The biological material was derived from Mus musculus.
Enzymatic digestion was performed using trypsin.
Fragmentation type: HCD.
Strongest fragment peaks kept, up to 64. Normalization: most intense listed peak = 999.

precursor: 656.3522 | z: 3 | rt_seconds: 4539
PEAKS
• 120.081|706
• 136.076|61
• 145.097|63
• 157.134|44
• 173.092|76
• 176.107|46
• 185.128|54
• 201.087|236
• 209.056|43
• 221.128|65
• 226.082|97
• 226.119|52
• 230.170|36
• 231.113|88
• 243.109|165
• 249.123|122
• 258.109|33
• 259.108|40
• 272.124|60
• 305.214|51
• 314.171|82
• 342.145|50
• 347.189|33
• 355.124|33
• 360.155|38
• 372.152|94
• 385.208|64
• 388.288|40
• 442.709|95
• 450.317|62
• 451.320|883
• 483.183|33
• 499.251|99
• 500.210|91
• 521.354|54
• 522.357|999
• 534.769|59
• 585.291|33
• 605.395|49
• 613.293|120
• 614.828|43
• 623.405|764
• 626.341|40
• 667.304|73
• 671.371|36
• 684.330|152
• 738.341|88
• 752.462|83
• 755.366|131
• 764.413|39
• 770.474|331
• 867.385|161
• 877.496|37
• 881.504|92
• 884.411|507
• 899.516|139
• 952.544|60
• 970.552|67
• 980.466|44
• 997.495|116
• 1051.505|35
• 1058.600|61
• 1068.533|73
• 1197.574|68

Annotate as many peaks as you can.
120.081 is imm F | 145.097 is internal TA-CO | 157.134 is internal LA-CO | 173.092 is internal TA | 185.128 is internal LA | 201.087 is internal AE | 221.128 is internal FT-CO | 226.082 is b2-NH3+ | 231.113 is internal FT-H2O | 243.109 is b2+ | 249.123 is internal FT | 258.109 is internal QE | 272.124 is internal AAE | 305.214 is cleaved tag | 314.171 is internal AEL | 355.124 is b3-NH3+ | 372.152 is b3+ | 385.208 is internal LAAE | 451.320 is y1+ | 483.183 is b4-NH3+ | 499.251 is internal QEQL | 500.210 is b4+ | 522.357 is y2+ | 605.395 is y3-H2O+ | 613.293 is b5+ | 623.405 is y3+ | 667.304 is b6-NH3+ | 684.330 is b6+ | 738.341 is b7-NH3+ | 752.462 is y4-H2O+ | 755.366 is b7+ | 770.474 is y4+ | 867.385 is b8-NH3+ | 881.504 is y5-H2O+ | 884.411 is b8+ | 899.516 is y5+ | 952.544 is y6-H2O+ | 970.552 is y6+ | 980.466 is b9-NH3+ | 997.495 is b9+ | 1051.505 is b10-NH3+ | 1068.533 is b10+ | 1197.574 is b11+

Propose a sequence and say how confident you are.
NQEQLAAELAEFTAK(tmtpro), probability 0.99

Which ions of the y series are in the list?
y1, y2, y3, y4, y5 and y6.

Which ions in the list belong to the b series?
b2, b3, b4, b5, b6, b7, b8, b9, b10 and b11.

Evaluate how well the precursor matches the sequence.
Using the theoretical m/z of 656.3517, one obtains an error of +0.8 ppm.